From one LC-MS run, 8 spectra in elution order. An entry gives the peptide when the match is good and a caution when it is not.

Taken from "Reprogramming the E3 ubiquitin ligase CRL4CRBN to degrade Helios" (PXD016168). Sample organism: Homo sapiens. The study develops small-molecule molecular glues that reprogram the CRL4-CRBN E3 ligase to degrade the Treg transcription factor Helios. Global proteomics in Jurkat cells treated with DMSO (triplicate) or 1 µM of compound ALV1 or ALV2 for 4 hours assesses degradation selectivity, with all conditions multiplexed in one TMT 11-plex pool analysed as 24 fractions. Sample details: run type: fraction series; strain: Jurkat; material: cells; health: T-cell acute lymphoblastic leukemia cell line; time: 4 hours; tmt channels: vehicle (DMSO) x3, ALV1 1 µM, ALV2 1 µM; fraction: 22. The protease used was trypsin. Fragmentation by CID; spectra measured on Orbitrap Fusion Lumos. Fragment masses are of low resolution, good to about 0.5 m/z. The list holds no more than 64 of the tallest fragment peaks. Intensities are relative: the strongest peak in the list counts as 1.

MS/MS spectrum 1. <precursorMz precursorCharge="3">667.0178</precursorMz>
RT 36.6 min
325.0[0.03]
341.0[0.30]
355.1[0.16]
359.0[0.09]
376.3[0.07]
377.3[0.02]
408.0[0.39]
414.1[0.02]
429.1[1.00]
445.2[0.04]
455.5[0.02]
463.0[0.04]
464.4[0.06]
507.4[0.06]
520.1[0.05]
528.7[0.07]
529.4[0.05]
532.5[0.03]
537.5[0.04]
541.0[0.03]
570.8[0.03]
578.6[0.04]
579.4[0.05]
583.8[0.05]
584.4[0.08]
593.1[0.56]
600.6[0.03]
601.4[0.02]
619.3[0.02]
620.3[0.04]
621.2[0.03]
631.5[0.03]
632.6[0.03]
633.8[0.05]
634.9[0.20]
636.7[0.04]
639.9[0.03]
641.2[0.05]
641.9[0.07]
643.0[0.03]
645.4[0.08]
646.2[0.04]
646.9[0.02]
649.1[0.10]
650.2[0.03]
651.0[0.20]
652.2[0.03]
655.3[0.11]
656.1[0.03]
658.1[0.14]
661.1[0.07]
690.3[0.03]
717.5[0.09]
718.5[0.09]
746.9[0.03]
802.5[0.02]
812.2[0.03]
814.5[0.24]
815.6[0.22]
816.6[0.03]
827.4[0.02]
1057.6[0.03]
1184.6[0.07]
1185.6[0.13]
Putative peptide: (tmt)-EENSHTEQPPLMK(tmt) picked at isotope +1 [65%] or (tmt)-EEN(deam)SHTEQPPLMK(tmt) [35%]
Deamidation and a 13C precursor both add about 1 Da.
Labelled peaks (best match): 593.1 -> b8++, 408.0 -> y5++, 814.5 -> y5, 655.3 -> y9++, 717.5 -> y4, 376.3 -> y1, 1184.6 -> b8, 528.7 -> b7++, 464.4 -> b6++, 507.4 -> y2, 377.3 -> y1 13C

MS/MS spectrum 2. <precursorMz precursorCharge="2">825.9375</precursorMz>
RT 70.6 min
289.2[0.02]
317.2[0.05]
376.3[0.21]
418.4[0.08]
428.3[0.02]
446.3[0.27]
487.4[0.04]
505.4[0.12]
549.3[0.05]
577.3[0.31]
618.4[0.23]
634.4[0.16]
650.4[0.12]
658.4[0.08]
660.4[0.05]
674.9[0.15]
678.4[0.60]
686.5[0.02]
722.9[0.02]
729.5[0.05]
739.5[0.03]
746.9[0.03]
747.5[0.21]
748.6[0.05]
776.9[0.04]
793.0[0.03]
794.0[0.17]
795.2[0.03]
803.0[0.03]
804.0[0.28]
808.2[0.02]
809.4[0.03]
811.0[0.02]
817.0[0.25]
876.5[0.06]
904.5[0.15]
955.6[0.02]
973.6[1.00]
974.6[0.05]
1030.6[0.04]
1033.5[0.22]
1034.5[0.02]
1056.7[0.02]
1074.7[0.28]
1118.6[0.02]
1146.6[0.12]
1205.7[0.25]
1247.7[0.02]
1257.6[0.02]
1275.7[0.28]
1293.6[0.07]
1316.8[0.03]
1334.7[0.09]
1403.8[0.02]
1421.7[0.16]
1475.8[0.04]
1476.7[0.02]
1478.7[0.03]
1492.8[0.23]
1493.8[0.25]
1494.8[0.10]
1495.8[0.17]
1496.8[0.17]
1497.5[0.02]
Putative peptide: (tmt)-SEMTPEELQ(deam)K(tmt) [99%]
Mods: a TMT 6/10/11-plex tag on the N-terminus, deamidation on Q9 and a TMT 6/10/11-plex tag on K10
Calculated mass: 1649.8588 Da
Precursor mass error: +1.0 ppm
Order taken from the database: none
Labelled peaks: 973.6 -> y6, 678.4 -> b4, 577.3 -> b3, 1275.7 -> b9, 1074.7 -> y7, 446.3 -> b2, 817.0 -> precursor-H2O++, 1205.7 -> y8, 618.4 -> y3, 1033.5 -> b7, 376.3 -> y1, 747.5 -> y4, 904.5 -> b6, 1146.6 -> b8, 505.4 -> y2, 650.4 -> a4, 1334.7 -> y9, 418.4 -> a2, 876.5 -> y5, 660.4 -> b4-H2O, 549.3 -> a3, 974.6 -> y6 13C, 317.2 -> b1, 729.5 -> y4-H2O, 748.6 -> y4 13C, 1316.8 -> y9-H2O, 955.6 -> y6-H2O, 1034.5 -> b7 13C, 289.2 -> a1, 1056.7 -> y7-H2O, 428.3 -> b2-H2O, 1257.6 -> b9-H2O

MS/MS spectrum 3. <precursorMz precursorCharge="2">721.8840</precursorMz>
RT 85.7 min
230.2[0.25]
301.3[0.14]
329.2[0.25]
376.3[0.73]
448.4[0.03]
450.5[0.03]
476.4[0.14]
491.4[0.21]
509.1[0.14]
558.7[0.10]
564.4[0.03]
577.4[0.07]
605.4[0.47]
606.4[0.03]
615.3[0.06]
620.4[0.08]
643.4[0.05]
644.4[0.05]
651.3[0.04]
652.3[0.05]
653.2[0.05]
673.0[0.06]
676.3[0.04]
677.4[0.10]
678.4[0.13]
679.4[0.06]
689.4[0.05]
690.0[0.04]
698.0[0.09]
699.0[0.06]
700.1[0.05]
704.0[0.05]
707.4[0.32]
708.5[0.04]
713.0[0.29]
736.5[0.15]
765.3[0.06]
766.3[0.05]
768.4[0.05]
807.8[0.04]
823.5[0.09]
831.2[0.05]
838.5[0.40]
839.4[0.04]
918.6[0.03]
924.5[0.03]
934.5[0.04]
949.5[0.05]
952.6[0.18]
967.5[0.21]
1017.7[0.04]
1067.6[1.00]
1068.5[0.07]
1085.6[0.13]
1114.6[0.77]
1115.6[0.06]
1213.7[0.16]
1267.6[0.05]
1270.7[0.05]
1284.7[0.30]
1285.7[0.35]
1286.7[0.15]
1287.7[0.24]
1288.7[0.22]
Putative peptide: (tmt)-VFEMSQ(deam)DK(tmt) [99%]
Mods: a TMT 6/10/11-plex tag on the N-terminus, deamidation on Q6 and a TMT 6/10/11-plex tag on K8
Calculated mass: 1441.7529 Da
Precursor mass error: +0.4 ppm
Order taken from the database: none
Labelled peaks: 1067.6 -> b7, 1114.6 -> y7, 376.3 -> y1, 605.4 -> b3, 838.5 -> y5, 707.4 -> y4, 713.0 -> precursor-H2O++, 329.2 -> b1, 491.4 -> y2, 967.5 -> y6, 952.6 -> b6, 736.5 -> b4, 476.4 -> b2, 301.3 -> a1, 823.5 -> b5, 620.4 -> y3, 1068.5 -> b7 13C, 577.4 -> a3, 1115.6 -> y7 13C, 949.5 -> y6-H2O, 689.4 -> y4-H2O, 934.5 -> b6-H2O, 839.4 -> y5 13C, 924.5 -> a6, 606.4 -> b3 13C, 448.4 -> a2

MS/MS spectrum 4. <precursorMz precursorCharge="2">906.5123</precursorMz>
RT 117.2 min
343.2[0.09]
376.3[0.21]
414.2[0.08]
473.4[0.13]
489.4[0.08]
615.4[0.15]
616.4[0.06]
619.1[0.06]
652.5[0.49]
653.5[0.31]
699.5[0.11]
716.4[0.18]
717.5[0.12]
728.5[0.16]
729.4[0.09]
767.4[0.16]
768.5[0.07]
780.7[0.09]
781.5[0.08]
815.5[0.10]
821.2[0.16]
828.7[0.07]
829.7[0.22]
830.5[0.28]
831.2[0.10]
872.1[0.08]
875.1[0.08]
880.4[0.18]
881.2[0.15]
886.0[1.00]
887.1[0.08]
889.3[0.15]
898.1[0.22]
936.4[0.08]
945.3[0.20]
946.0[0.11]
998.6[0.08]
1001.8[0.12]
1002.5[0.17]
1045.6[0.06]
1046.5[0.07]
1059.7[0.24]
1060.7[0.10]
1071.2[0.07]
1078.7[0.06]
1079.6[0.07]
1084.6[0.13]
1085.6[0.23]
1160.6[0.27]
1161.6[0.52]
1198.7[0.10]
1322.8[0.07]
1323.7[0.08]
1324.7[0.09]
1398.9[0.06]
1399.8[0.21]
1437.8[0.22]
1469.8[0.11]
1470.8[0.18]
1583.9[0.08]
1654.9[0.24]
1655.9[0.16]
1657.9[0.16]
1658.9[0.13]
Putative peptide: (tmt)-LASNLSTEDYIK(tmt) [99%]
Mods: a TMT 6/10/11-plex tag on the N-terminus and a TMT 6/10/11-plex tag on K12
Calculated mass: 1811.0082 Da
Precursor mass error: +1.0 ppm
Order taken from the database: S3-N4, T7-E8
Labelled peaks: 652.5 -> y3, 1160.6 -> b9, 376.3 -> y1, 728.5 -> b5, 767.4 -> y4, 615.4 -> b4, 473.4 -> a3, 1084.6 -> y7, 1469.8 -> y11, 815.5 -> b6, 343.2 -> b1, 729.4 -> b5 13C, 489.4 -> y2, 414.2 -> b2, 1323.7 -> b10, 768.5 -> y4 13C, 1045.6 -> b8, 1398.9 -> y10, 616.4 -> b4 13C

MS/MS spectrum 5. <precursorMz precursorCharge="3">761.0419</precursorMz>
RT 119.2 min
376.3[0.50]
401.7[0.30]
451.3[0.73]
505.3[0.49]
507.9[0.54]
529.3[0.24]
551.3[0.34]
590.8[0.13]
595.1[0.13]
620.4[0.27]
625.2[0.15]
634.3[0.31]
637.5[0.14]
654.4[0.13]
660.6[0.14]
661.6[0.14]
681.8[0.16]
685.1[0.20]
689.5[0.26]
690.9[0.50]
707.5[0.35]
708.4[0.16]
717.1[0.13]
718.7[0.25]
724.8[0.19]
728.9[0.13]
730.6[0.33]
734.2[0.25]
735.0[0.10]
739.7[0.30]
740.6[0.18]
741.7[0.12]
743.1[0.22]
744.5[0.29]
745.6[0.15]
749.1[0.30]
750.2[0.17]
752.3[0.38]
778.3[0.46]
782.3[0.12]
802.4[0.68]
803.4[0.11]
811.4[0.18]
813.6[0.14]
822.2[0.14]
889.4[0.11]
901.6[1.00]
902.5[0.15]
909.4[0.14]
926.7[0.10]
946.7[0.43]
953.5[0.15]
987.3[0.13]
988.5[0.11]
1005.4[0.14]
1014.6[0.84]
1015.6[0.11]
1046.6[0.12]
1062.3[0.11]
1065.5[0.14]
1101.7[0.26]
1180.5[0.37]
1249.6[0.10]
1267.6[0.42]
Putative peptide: (tmt)-EAVC(cam)IVLSDD(-h2o)TC(cam)SDEK(tmt) [35%] or (tmt)-EAVC(cam)IVLSDDT(-h2o)C(cam)SDEK(tmt) [20%] or (tmt)-EAVC(cam)IVLSDDTC(cam)S(-h2o)DEK(tmt) [15%] or (tmt)-EAVC(cam)IVLSD(-h2o)DTC(cam)SDEK(tmt) [15%] or none of these [15%]
Localization is not certain.
Labelled peaks (best match): 901.6 -> b6, 1014.6 -> b7, 802.4 -> b5, 690.9 -> y10++, 376.3 -> y1, 505.3 -> y2, 1267.6 -> y9, 1180.5 -> y8, 707.5 -> y4, 551.3 -> b8++, 634.3 -> y9++, 620.4 -> y3, 689.5 -> b4 or y4-H2O, 1101.7 -> b8, 529.3 -> b3, 708.4 -> y4 13C, 902.5 -> b6 13C, 1065.5 -> y7, 590.8 -> y8++, 1015.6 -> b7 13C, 803.4 -> b5 13C, 926.7 -> y14++, 1249.6 -> y9-H2O

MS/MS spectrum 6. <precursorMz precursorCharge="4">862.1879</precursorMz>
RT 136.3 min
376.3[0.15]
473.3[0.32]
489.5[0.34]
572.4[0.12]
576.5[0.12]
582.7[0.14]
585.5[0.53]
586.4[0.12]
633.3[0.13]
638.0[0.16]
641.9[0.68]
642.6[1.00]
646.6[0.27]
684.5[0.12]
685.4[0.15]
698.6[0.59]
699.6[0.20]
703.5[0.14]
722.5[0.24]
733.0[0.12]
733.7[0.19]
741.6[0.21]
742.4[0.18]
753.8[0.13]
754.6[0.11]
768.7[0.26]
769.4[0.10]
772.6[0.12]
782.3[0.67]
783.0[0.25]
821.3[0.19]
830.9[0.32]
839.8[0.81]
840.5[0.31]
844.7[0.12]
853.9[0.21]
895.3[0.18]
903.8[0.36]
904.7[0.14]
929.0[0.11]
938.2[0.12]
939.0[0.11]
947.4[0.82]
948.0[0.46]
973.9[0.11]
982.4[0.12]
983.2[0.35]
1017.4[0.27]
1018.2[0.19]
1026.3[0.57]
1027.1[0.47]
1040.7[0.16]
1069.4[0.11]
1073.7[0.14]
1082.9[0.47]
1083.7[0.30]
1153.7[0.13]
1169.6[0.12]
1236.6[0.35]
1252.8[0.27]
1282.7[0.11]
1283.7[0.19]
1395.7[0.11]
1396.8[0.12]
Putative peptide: (tmt)-YYGQN(deam)GQQILSASQDGTLQSFSTVHEK(tmt) [55%] or (tmt)-YYGQ(deam)NGQQILSASQDGTLQSFSTVHEK(tmt) [20%] or (tmt)-YYGQNGQQ(deam)ILSASQDGTLQSFSTVHEK(tmt) [15%] or (tmt)-YYGQNGQ(deam)QILSASQDGTLQSFSTVHEK(tmt) [5%]
Localization is not certain.
Labelled peaks (best match): 642.6 -> y3, 947.4 -> y15++, 839.8 -> y13++, 1026.3 -> y17++, 585.5 -> a3 or b8++, 1082.9 -> y18++, 903.8 -> y14++, 646.6 -> y9++, 741.6 -> y4 or b4, 821.3 -> b13++, 376.3 -> y1, 1396.8 -> b10 13C, 1169.6 -> b8, 684.5 -> y17+++, 982.4 -> y16++, 1395.7 -> b10, 1282.7 -> b9

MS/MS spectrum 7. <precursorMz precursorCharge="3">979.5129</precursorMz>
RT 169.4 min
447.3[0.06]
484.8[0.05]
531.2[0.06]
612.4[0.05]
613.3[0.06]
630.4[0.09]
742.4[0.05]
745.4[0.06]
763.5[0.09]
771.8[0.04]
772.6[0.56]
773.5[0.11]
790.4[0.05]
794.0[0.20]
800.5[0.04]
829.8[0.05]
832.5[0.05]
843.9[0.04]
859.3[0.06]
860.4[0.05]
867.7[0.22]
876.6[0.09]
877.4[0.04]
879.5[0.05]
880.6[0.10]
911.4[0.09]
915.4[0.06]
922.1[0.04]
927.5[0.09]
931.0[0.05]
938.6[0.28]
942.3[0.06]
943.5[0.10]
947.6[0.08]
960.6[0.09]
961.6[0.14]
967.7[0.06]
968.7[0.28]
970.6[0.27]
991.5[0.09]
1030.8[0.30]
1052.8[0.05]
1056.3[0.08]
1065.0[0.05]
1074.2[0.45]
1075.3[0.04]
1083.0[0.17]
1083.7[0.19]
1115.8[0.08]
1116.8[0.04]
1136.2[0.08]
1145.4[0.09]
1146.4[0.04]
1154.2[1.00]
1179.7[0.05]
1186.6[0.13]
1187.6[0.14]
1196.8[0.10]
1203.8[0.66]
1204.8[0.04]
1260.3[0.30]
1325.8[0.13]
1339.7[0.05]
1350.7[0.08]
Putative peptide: NTAMLVC(cam)STPQFPHGVIDPVPEVAK(tmt) [99%]
Mods: carbamidomethylation on C7 and a TMT 6/10/11-plex tag on K25
Calculated mass: 2935.5139 Da
Precursor mass error: +1.0 ppm
Order taken from the database: N1-A3, T9-Q11, H14-V16, P19-V20, P21-V23, A24-K25
Labelled peaks: 1154.2 -> y19++, 1203.8 -> y20++, 772.6 -> y5, 1074.2 -> y18++, 1260.3 -> y21++, 1030.8 -> y17++, 968.7 -> y7, 867.7 -> y14++, 794.0 -> y13++, 1083.7 -> y8, 1083.0 -> b20++, 1186.6 -> b11-NH3, 1325.8 -> y22++, 773.5 -> y5 13C, 1196.8 -> y9, 960.6 -> b9-H2O, 630.4 -> b6, 927.5 -> b17++, 1350.7 -> b12, 745.4 -> y12++, 613.3 -> b6-NH3, 447.3 -> y2, 531.2 -> b5, 612.4 -> b6-H2O, 790.4 -> b7, 1179.7 -> y9-NH3

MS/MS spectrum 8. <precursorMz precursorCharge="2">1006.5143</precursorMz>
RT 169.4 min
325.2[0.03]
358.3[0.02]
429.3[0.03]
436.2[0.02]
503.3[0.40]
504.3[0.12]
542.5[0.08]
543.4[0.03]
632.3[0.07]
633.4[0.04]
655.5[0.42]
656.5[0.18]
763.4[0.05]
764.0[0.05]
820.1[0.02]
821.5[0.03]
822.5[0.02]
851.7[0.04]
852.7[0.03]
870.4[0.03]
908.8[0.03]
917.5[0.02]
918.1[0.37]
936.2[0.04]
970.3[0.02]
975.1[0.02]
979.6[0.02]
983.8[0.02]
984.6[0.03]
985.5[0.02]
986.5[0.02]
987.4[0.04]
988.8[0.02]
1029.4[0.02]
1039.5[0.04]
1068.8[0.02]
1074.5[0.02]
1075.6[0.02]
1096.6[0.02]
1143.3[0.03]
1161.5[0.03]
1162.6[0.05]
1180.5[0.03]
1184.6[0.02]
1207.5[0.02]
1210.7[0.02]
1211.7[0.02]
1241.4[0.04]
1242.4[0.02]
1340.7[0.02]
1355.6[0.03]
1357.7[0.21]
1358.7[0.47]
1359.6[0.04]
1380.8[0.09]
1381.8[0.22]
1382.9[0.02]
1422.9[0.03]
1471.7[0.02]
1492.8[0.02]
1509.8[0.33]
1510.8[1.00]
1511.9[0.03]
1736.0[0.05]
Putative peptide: (tmt)-QALIPVDEDGLEPQVC(cam) [99%]
Mods: a TMT 6/10/11-plex tag on the N-terminus and carbamidomethylation on C16
Calculated mass: 2011.0135 Da
Precursor mass error: +0.3 ppm
Order taken from the database: P5-V6, D7-D9, G10-L11, P13-C16
Labelled peaks: 655.5 -> b4, 503.3 -> y4, 1509.8 -> b12, 1357.7 -> y12, 656.5 -> b4 13C, 504.3 -> y4 13C, 1380.8 -> b11, 542.5 -> b3, 632.3 -> y5, 851.7 -> b6, 429.3 -> b2, 1161.5 -> y10, 543.4 -> b3 13C, 358.3 -> b1, 1492.8 -> b12-NH3, 1210.7 -> b9